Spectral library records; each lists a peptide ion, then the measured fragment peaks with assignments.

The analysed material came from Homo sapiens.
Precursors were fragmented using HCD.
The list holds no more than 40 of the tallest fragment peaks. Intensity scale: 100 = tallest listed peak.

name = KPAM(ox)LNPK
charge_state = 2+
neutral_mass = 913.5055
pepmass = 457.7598
Product m/z;Height;annotation
110.071;11.51;
129.102;63.21;y1-H2O
130.086;7.45;y1-NH3
141.101;5.86;int(PA-CO)
147.112;11.46;y1
169.097;6.63;int(PA)
213.992;5.83;
226.154;29.55;b2
231.019;17.94;
232.002;7.11;
244.165;42.32;y2
272.171;6.10;
316.133;8.39;int(PAM(ox))
341.182;6.29;y3-NH3
358.208;10.76;y3
361.712;21.50;y7-CH4SO(2+)
393.711;52.59;y7(2+)
416.757;10.92;
417.248;30.05;
425.759;57.24;parent-CH4SO(2+)
440.239;6.35;
448.754;16.34;parent-H2O(2+)
449.247;46.70;parent-NH3(2+)
454.982;15.93;
471.292;6.92;y4
479.259;7.49;
526.233;6.41;
543.258;18.16;int(PAM(ox)LN)
554.329;8.18;y5-CH4SO
590.329;8.07;
607.353;13.54;b6-CH4SO
615.331;6.49;
618.326;8.55;y5
625.363;22.83;y6-CH4SO
654.326;11.29;b6-NH3
671.351;24.34;b6
689.362;33.37;y6
705.395;5.94;
722.417;81.67;y7-CH4SO
786.415;100.00;y7
//
Est. probability: 0.99

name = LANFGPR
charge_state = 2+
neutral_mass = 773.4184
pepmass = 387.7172
Product m/z;Height;annotation
110.071;48.80;
120.081;17.87;F immonium
129.103;74.41;
130.086;9.88;
147.113;11.81;
149.045;5.99;
157.134;58.50;a2
173.128;6.82;
175.119;34.74;y1
183.113;9.48;
183.148;6.79;
185.128;28.59;b2
199.182;8.86;
201.124;69.19;
218.150;7.21;
234.125;10.39;
244.166;14.27;
251.151;8.23;
253.926;6.85;
255.145;11.34;y2-NH3
272.172;11.85;y2
299.062;7.02;
312.166;31.20;y3-NH3
323.912;8.14;
329.194;46.51;y3
331.237;9.55;
347.151;8.20;
351.930;10.44;
400.372;6.98;
432.282;8.86;
476.264;35.21;y4
487.267;15.92;
544.311;12.36;
567.397;10.88;
573.281;41.94;y5-NH3
590.308;100.00;y5
616.309;9.83;
644.313;11.57;y6-NH3
661.341;57.76;y6
680.474;9.63;
//
Est. probability: 0.99

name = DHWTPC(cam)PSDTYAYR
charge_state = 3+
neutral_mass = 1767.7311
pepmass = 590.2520
Product m/z;Height;annotation
102.055;5.15;
110.072;5.16;H immonium
115.087;9.84;
120.081;10.48;
129.102;2.71;
130.086;4.49;
133.043;8.28;C(cam) immonium
136.076;12.41;Y immonium
157.097;4.86;int(PS-CO)
173.092;4.35;
175.119;15.60;y1
185.092;2.70;int(PS)
209.038;17.13;
215.139;7.94;
253.093;12.52;b2
265.119;5.04;int(TY)
303.894;2.65;
399.235;7.70;
433.203;4.37;
439.173;10.03;b3
496.252;10.07;
522.212;6.30;b4-H2O
540.221;29.20;b4
548.231;5.24;
557.295;11.71;
557.795;100.00;
572.283;7.53;y4
579.279;4.32;
618.343;3.42;
619.339;5.43;
673.329;13.23;y5
699.998;2.84;
738.016;3.78;
751.010;4.37;
757.352;4.49;
788.357;14.34;y6
797.301;6.06;b6
875.391;12.77;y7
954.434;6.72;y8-H2O
972.443;28.91;y8
//
Est. probability: 0.99